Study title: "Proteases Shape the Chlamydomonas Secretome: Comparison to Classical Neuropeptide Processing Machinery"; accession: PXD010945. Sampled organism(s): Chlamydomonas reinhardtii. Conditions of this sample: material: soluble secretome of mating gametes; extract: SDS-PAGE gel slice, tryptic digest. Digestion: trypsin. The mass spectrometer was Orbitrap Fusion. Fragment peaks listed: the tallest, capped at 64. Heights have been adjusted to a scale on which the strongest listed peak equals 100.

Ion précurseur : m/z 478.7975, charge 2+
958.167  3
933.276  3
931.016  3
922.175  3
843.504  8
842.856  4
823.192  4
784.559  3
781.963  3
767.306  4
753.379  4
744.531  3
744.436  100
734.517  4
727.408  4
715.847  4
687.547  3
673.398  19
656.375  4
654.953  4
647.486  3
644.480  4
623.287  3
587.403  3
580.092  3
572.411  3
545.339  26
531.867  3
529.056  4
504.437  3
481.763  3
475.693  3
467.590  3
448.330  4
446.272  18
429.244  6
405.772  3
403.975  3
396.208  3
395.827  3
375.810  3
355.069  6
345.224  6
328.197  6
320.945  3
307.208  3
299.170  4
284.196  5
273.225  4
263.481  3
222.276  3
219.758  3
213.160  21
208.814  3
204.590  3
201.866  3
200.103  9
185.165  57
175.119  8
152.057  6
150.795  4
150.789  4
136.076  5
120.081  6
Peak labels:
175.119  y1 +R
345.224  y3 +GL
446.272  y4 +T
545.339  y5 +V
673.398  y6 +Q
744.436  y7 +A
843.504  y8 +V
213.160  b2 +LV
284.196  b3 +A
328.197  y3-NH3
429.244  y4-NH3
656.375  y6-NH3
727.408  y7-NH3
185.165  a2
200.103  int AQ
299.170  int VAQ
First choice: LVAQVTGLR - 99%
Modified residues: none | Formula: C42H77N13O12 | Calculated mass: 955.5815 Da | Precursor mass error: -1.1 ppm | Cleavages seen: 7 of 8 | Observed mass: 955.580 Da | Order taken from the database: G7-L8